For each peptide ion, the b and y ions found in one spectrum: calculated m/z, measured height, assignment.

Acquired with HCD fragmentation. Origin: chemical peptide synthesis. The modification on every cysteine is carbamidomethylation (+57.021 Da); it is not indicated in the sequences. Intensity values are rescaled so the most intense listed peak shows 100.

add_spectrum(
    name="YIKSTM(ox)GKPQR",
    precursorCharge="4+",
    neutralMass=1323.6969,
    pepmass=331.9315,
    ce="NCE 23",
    mz_array=[387.885, 460.735, 350.190, 524.782, 400.230, 366.695, 293.177, 175.119, 417.219, 277.155, 585.347, 200.619],
    intensity_array=[100, 62, 59, 36, 32, 14, 11, 8, 7, 5, 5, 3],
    annotation=["y_10^3", "y_8^2", "y_9^3", "y_9^2", "y_3", "y_6^2", "y_5^2", "y_1", "y_7^2", "b_2", "y_5", "y_3^2"]
)

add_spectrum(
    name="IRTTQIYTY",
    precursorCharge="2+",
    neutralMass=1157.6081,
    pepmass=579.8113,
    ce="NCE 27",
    mz_array=[713.430, 283.129, 876.494, 182.081, 600.346, 489.274, 977.541, 446.192, 357.219, 438.751, 300.677, 270.192, 472.288, 371.240, 559.276],
    intensity_array=[100, 99, 95, 56, 41, 39, 33, 10, 10, 9, 6, 3, 3, 1, 1],
    annotation=["b_6", "y_2", "b_7", "y_1", "b_5", "b_8^2", "b_8", "y_3", "b_6^2", "b_7^2", "b_5^2", "b_2", "b_4", "b_3", "y_4"]
)

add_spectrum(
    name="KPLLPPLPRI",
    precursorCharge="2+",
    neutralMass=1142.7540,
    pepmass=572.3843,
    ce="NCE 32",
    mz_array=[692.445, 452.323, 1015.666, 805.529, 918.614, 339.239, 346.726, 595.393, 226.155, 508.337, 132.102, 506.837, 385.256, 403.268, 759.513, 549.376, 498.340],
    intensity_array=[100, 31, 25, 18, 16, 11, 10, 8, 8, 4, 3, 2, 2, 1, 1, 1, 1],
    annotation=["y_6", "b_4", "y_9", "y_7", "y_8", "b_3", "y_6^2", "y_5", "b_2", "y_9^2", "y_1", "b_9^2", "y_3", "y_7^2", "b_7", "b_5", "y_4"]
)

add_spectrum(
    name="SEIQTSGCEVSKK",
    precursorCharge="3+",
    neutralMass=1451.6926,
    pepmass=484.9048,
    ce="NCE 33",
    mz_array=[217.082, 995.483, 498.245, 618.816, 894.435, 562.274, 807.403, 147.113, 447.721, 362.240, 461.308, 275.208, 404.205, 590.351, 330.166, 646.304, 683.338, 375.694],
    intensity_array=[100, 64, 52, 52, 31, 29, 29, 25, 25, 20, 15, 13, 10, 9, 9, 9, 9, 7],
    annotation=["b_2", "y_9", "y_9^2", "y_11^2", "y_8", "y_10^2", "y_7", "y_1", "y_8^2", "y_3", "y_4", "y_2", "y_7^2", "y_5", "b_3", "b_6", "y_12^2", "y_6^2"]
)

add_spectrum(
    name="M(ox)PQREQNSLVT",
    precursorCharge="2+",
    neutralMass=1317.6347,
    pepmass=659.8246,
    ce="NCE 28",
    mz_array=[494.219, 219.134, 1100.515, 786.356, 550.761, 450.703, 987.431, 120.066, 393.682, 600.296, 529.255, 658.298, 245.095, 373.154, 900.399, 332.218, 586.307, 946.495, 1199.584],
    intensity_array=[100, 52, 34, 29, 28, 22, 19, 16, 11, 11, 11, 9, 8, 7, 4, 4, 3, 2, 2],
    annotation=["b_8^2", "y_2", "b_9", "b_6", "b_9^2", "b_7^2", "b_8", "y_1", "b_6^2", "b_10^2", "b_4", "b_5", "b_2", "b_3", "b_7", "y_3", "y_10^2", "y_8", "b_10"]
)

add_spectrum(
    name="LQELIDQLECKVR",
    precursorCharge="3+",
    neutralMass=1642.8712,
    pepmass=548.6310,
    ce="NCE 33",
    mz_array=[1047.525, 701.872, 580.808, 524.266, 242.150, 691.356, 804.440, 637.350, 562.313, 175.119, 932.498, 371.193, 1160.609, 466.753, 765.901, 274.187, 402.282, 484.277, 402.723, 281.660, 712.388, 1273.693, 840.446, 346.181, 597.361],
    intensity_array=[100, 98, 79, 77, 72, 70, 59, 50, 47, 37, 36, 31, 28, 27, 17, 16, 8, 8, 7, 6, 5, 5, 4, 2, 2],
    annotation=["y_8", "y_11^2", "y_9^2", "y_8^2", "b_2", "y_5", "y_6", "y_10^2", "y_4", "y_1", "y_7", "b_3", "y_9", "y_7^2", "y_12^2", "y_2", "y_3", "b_4", "y_6^2", "y_4^2", "b_6", "y_10", "b_7", "y_5^2", "b_5"]
)

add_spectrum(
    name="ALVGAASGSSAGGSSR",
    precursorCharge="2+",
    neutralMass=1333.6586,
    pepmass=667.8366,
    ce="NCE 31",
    mz_array=[852.381, 1051.476, 923.418, 765.349, 185.128, 994.455, 575.776, 621.295, 1150.545, 708.327, 412.255, 463.226, 284.197, 341.218, 534.263, 483.293, 406.204, 526.242, 462.212, 570.325, 175.119, 426.694, 497.731, 262.151],
    intensity_array=[100, 89, 79, 67, 57, 24, 21, 19, 18, 17, 16, 16, 14, 13, 12, 10, 6, 4, 4, 4, 3, 2, 2, 2],
    annotation=["y_10", "y_13", "y_11", "y_9", "b_2", "y_12", "y_14^2", "y_7", "y_14", "y_8", "b_5", "y_5", "b_3", "b_4", "y_6", "b_6", "y_4", "y_13^2", "y_11^2", "b_7", "y_1", "y_10^2", "y_12^2", "y_2"]
)

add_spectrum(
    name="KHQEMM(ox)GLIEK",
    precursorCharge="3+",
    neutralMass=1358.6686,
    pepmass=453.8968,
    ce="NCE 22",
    mz_array=[559.345, 486.225, 389.239, 147.113, 607.289, 542.768, 706.380, 401.173, 276.155, 419.214, 616.294, 327.655, 429.683, 502.324, 266.161, 523.262, 547.765, 353.694, 971.444, 262.135, 837.421, 483.735, 394.220, 654.303, 858.360],
    intensity_array=[100, 39, 30, 30, 27, 25, 24, 22, 19, 19, 16, 16, 15, 13, 13, 11, 11, 10, 10, 9, 9, 8, 8, 7, 5],
    annotation=["y_5", "b_8^2", "y_3", "y_1", "b_10^2", "b_9^2", "y_6", "b_6^2", "y_2", "y_7^2", "y_10^2", "b_5^2", "b_7^2", "y_4", "b_2", "b_4", "y_9^2", "y_6^2", "b_8", "b_4^2", "y_7", "y_8^2", "b_3", "b_5", "b_7"]
)

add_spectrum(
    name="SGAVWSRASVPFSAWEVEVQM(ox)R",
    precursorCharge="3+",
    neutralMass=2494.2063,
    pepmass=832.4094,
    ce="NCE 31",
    mz_array=[1001.516, 777.392, 906.435, 678.324, 1092.514, 1403.707, 175.119, 216.098, 549.281, 450.213, 902.448, 815.416, 315.166, 546.761, 795.397, 747.856, 322.154, 1163.551, 859.918, 1250.583, 666.838, 1087.537, 702.357, 549.788, 1140.565, 501.246, 501.262, 909.452, 145.061],
    intensity_array=[100, 57, 47, 40, 31, 30, 26, 26, 25, 25, 22, 14, 11, 10, 9, 9, 8, 7, 6, 6, 6, 5, 5, 5, 5, 5, 5, 4, 4],
    annotation=["b_10", "y_6", "y_7", "y_5", "y_8", "b_14", "y_1", "b_3", "y_4", "y_3", "b_9", "b_8", "b_4", "y_8^2", "b_15^2", "y_12^2", "y_2", "y_9", "b_16^2", "y_10", "b_13^2", "b_20^2", "b_14^2", "b_11^2", "y_19^2", "b_5", "b_10^2", "b_17^2", "b_2"]
)